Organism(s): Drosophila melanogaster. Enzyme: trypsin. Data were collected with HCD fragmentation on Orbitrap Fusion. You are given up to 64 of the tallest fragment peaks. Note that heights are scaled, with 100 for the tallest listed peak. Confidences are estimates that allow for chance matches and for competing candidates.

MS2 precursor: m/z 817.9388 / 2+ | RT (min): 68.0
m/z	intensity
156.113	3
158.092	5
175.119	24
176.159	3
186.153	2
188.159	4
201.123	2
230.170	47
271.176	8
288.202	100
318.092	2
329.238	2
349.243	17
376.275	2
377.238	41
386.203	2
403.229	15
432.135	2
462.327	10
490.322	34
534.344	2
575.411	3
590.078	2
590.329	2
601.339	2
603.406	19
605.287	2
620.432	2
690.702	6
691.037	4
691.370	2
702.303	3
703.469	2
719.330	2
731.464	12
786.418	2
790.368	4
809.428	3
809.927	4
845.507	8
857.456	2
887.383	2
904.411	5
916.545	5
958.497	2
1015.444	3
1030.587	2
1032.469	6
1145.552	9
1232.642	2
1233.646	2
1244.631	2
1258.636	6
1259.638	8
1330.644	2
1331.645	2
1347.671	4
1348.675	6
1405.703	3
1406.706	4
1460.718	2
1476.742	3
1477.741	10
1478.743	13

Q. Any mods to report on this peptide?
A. Yes - a TMT 6/10/11-plex tag on the N-terminus.

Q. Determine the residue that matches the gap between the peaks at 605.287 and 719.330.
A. The gap equals 114.043 and corresponds to asparagine (N), which has a residue mass of 114.043.

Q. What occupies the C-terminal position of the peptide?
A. Arginine, i.e. R.

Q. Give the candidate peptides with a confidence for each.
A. {"(+229.16)-FIIQNANSDDLR": 0.99}

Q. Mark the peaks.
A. {"y1-NH3+": 158.092, "y1+": 175.119, "whole tag": 230.170, "y2-NH3+": 271.176, "y2+": 288.202, "internal-SDD": 318.092, "a1+": 349.243, "b1+": 377.238, "y3-NH3+": 386.203, "y3+": 403.229, "internal-NSDD": 432.135, "a2+": 462.327, "b2+": 490.322, "a3+": 575.411, "b3+": 603.406, "y5+": 605.287, "y6-NH3+": 702.303, "a4+": 703.469, "y6+": 719.330, "b4+": 731.464, "y7+": 790.368, "precursor-NH3++": 809.428, "precursor-NH3++ isotope": 809.927, "b5+": 845.507, "y8-NH3+": 887.383, "y8+": 904.411, "b6+": 916.545, "y9-NH3+": 1015.444, "b7+": 1030.587, "y9+": 1032.469, "y10+": 1145.552, "b9+": 1232.642, "b9+ isotope": 1233.646, "y11+": 1258.636, "y11+ isotope": 1259.638, "b10-NH3+": 1330.644, "b10-NH3+ isotope": 1331.645, "b10+": 1347.671, "b10+ isotope": 1348.675}

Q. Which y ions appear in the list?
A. y1, y2, y3, y5, y6, y7, y8, y9, y10 and y11.